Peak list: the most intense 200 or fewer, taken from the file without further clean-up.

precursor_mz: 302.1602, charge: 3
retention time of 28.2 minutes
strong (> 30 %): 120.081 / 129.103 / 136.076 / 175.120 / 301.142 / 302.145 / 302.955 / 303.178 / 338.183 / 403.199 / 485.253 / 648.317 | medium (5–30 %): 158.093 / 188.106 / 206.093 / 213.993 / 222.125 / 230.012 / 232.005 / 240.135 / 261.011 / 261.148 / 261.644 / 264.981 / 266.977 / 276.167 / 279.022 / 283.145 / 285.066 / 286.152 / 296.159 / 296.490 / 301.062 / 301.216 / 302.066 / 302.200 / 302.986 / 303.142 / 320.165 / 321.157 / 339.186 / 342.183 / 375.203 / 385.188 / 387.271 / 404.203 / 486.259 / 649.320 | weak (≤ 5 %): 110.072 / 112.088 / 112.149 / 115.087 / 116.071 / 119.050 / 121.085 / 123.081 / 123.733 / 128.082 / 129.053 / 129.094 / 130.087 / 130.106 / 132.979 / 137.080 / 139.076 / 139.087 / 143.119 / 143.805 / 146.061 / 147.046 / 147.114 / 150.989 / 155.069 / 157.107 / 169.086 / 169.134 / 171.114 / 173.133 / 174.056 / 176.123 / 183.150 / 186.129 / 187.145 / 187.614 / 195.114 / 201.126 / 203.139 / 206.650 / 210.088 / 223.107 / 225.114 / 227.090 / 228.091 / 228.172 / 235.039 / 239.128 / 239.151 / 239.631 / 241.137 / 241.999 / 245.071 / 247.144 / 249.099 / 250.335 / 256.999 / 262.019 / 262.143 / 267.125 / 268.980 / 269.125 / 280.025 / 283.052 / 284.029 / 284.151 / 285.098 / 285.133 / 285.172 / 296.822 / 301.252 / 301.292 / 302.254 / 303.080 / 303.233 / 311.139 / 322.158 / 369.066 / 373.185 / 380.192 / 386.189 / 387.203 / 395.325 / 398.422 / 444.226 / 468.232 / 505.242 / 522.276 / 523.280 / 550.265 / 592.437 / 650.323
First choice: QKYFYR
Estimated confidence: fairly high, 95%
Runners-up: none
Theoretical neutral mass: 903.4603 Da; Precursor mass error: -1.7 ppm; Intensity explained: 44%; Cleavages seen: 4 of 5; Neutral mass: 903.459 Da; Order taken from the database: Q1-K2
Fragment matches: imm(R-NH3) at 112.088, imm(F) at 120.081, imm(F) M+1 at 121.085, imm(Y) at 136.076, imm(Y) M+1 at 137.080, y1-H2O+ at 157.107, y1-NH3+ at 158.093, y1+ at 175.120, y1+ M+1 at 176.123, b2-H2O+ at 239.151, b2-NH3+ at 240.135, b2-NH3+ M+1 at 241.137, internal YF-CO at 283.145, internal YF-CO M+1 at 284.151, parent-H2O+++ at 296.159, parent-H2O+++ M+1 at 296.490, parent-H2O+++ M+2 at 296.822, internal YF at 311.139, y2-NH3+ at 321.157, y2-NH3+ M+1 at 322.158, y2+ at 338.183, y2+ M+1 at 339.186, y5-NH3++ at 380.192, b3-NH3+ at 403.199, b3-NH3+ M+1 at 404.203, y3-NH3+ at 468.232, y3+ at 485.253, y3+ M+1 at 486.259, b4-NH3+ at 550.265, y4+ at 648.317, y4+ M+1 at 649.320, y4+ M+2 at 650.323

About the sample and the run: Organism of origin: Homo sapiens. Which fragmentation method? HCD.